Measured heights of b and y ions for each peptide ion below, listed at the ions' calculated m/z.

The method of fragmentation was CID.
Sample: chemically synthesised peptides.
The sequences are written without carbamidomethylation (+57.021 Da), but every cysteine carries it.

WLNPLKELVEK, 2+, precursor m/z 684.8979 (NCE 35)
300.171: 50 b2
375.224: 20 y3
488.308: 20 y4
535.316: 1000 y9^2
591.858: 10 y10^2
617.350: 30 y5
752.445: 10 b6
994.572: 10 b8
1069.625: 320 y9
1093.641: 20 b9
1222.683: 10 b10

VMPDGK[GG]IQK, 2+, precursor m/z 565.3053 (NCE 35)
231.116: 30 b2
401.725: 10 y6^2
450.251: 1000 y7^2
515.771: 40 y8^2
687.415: 20 y5
802.442: 20 y6
855.439: 30 b7
899.495: 170 y7
983.498: 20 b8

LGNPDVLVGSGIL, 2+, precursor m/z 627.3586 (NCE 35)
245.186: 20 y2
285.156: 50 b3
382.208: 10 b4
389.239: 20 y4
446.261: 670 y5
497.235: 90 b5
545.329: 540 y6
596.304: 550 b6
658.413: 570 y7
709.388: 420 b7
757.482: 60 y8
808.456: 1000 b8
865.478: 40 b9
872.509: 20 y9
952.510: 40 b10
969.562: 70 y10
1009.531: 170 b11
1122.615: 100 b12

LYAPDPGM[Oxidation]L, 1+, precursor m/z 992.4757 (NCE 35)
348.192: 20 b3
433.212: 760 y4
548.238: 30 y5
560.271: 20 b5
645.291: 1000 y6
657.324: 10 b6
714.346: 30 b7
716.328: 570 y7
861.381: 250 b8

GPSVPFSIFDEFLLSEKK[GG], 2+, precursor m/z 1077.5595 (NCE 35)
341.182: 10 b4
389.251: 60 y2
518.293: 30 y3
585.303: 20 b6
605.325: 240 y4
672.335: 20 b7
685.354: 20 y10^2
718.409: 150 y5
741.896: 20 y11^2
785.419: 50 b8
831.493: 100 y6
907.472: 1000 y14^2
932.488: 40 b9
947.485: 50 b17^2
957.006: 160 y15^2
978.562: 90 y7
1000.522: 60 y16^2
1047.515: 110 b10
1049.049: 100 y17^2
1107.604: 110 y8
1176.557: 20 b11
1222.631: 130 y9
1323.626: 30 b12
1369.700: 280 y10
1436.710: 20 b13
1482.784: 70 y11
1549.794: 70 b14
1569.816: 100 y12
1636.826: 20 b15
1716.884: 40 y13
1765.868: 30 b16
1813.937: 480 y14
1893.963: 30 b17

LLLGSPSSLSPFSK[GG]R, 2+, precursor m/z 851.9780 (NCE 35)
340.259: 20 b3
397.281: 20 b4
417.257: 30 y2
484.313: 80 b5
504.289: 80 y3
581.366: 10 b6
610.325: 370 y10^2
651.357: 30 y4
653.841: 100 y11^2
668.398: 70 b7
682.352: 220 y12^2
738.894: 600 y13^2
748.410: 680 y5
755.430: 40 b8
795.436: 150 y14^2
835.442: 630 y6
868.514: 40 b9
948.526: 130 y7
955.546: 90 b10
1035.558: 140 y8
1122.590: 80 y9
1199.667: 30 b12
1219.643: 1000 y10
1306.675: 70 y11
1363.696: 140 y12
1476.781: 30 y13
1528.837: 40 b14

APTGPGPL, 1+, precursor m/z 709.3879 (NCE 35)
229.155: 290 y2
270.145: 10 b3
286.176: 110 y3
327.166: 20 b4
383.229: 1000 y4
424.219: 20 b5
440.250: 630 y5
481.241: 280 b6
541.298: 370 y6
578.293: 80 b7
638.351: 300 y7

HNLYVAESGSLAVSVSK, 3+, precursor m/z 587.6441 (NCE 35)
183.100: 12 b3^2
234.145: 188 y2
252.109: 50 b2
314.166: 25 b5^2
333.213: 213 y3
349.685: 100 b6^2
352.221: 50 y7^2
365.193: 50 b3
395.737: 50 y8^2
414.206: 312 b7^2
420.245: 625 y4
424.248: 75 y9^2
457.722: 337 b8^2
467.764: 75 y10^2
486.233: 112 b9^2
519.314: 625 y5
528.257: 150 b4
529.749: 337 b10^2
532.285: 188 y11^2
567.804: 638 y12^2
590.351: 62 y6
617.338: 25 y13^2
621.809: 1000 b12^2
627.325: 638 b5
671.344: 875 b13^2
698.362: 288 b6
703.435: 300 y7
714.859: 288 b14^2
755.412: 488 y15^2
764.394: 275 b15^2
790.467: 250 y8
807.910: 200 b16^2
812.433: 25 y16^2
827.405: 238 b7
847.488: 325 y9
914.437: 50 b8
934.520: 88 y10
971.458: 62 b9
1058.490: 62 b10
1063.563: 25 y11
1242.611: 12 b12

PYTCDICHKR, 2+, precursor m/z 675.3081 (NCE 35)
261.123: 200 b2
303.214: 150 y2
357.197: 20 y5^2
362.171: 190 b3
414.711: 20 y6^2
440.273: 330 y3
494.726: 100 y7^2
522.202: 80 b4
524.205: 30 b8^2
545.250: 1000 y8^2
588.252: 40 b9^2
600.303: 630 y4
626.782: 520 y9^2
637.229: 670 b5
713.388: 990 y5
750.313: 70 b6
828.414: 440 y6
910.343: 50 b7
988.445: 600 y7
1047.402: 180 b8
1089.493: 830 y8
1175.497: 490 b9
1252.556: 80 y9

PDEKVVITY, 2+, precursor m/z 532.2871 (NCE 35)
182.081: 260 y1
213.087: 100 b2
283.129: 750 y2
342.130: 70 b3
391.226: 50 b7^2
396.213: 160 y3
441.750: 570 b8^2
470.225: 110 b4
495.281: 110 y4
569.293: 150 b5
594.350: 20 y5
668.361: 480 b6
722.445: 50 y6
781.445: 1000 b7
851.487: 160 y7
882.493: 410 b8
966.514: 100 y8

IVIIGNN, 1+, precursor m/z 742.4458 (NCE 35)
213.160: 40 b2
247.104: 70 y2
304.125: 70 y3
326.244: 420 b3
417.209: 1000 y4
439.328: 420 b4
496.349: 250 b5
530.293: 670 y5
610.392: 500 b6
629.362: 40 y6

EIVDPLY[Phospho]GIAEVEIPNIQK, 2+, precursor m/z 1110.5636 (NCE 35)
388.255: 20 y3
502.298: 10 y4
599.351: 1000 y5
667.366: 30 b6
712.435: 270 y6
841.478: 350 y7
882.453: 510 y15^2
910.396: 130 b7
939.966: 110 y16^2
940.546: 410 y8
967.417: 40 b8
989.500: 30 y17^2
1046.042: 30 y18^2
1069.589: 220 y9
1080.501: 170 b9
1140.626: 300 y10
1151.538: 100 b10
1253.710: 50 y11
1280.581: 250 b11
1310.731: 280 y12
1379.649: 210 b12
1508.692: 180 b13
1553.761: 60 y13
1621.776: 440 b14
1763.898: 60 y15
1878.925: 20 y16
1945.956: 20 b17

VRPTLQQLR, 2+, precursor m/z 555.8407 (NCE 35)
175.119: 50 y1
256.177: 190 b2
288.203: 20 y2
348.214: 20 b6^2
353.230: 20 b3
412.243: 30 b7^2
416.262: 30 y3
428.256: 160 y7^2
454.277: 20 b4
468.785: 30 b8^2
506.307: 30 y8^2
544.320: 30 y4
567.361: 30 b5
657.404: 50 y5
695.420: 80 b6
758.452: 30 y6
823.478: 80 b7
855.505: 1000 y7
936.562: 130 b8

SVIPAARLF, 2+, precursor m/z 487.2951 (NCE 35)
166.086: 140 y1
187.108: 180 b2
279.170: 20 y2
300.192: 380 b3
337.703: 450 y6^2
348.214: 20 b7^2
394.245: 350 y7^2
397.245: 20 b4
404.756: 130 b8^2
435.271: 30 y3
443.779: 30 y8^2
468.282: 60 b5
506.309: 20 y4
539.319: 10 b6
577.346: 20 y5
674.398: 1000 y6
695.420: 20 b7
787.482: 80 y7
808.504: 70 b8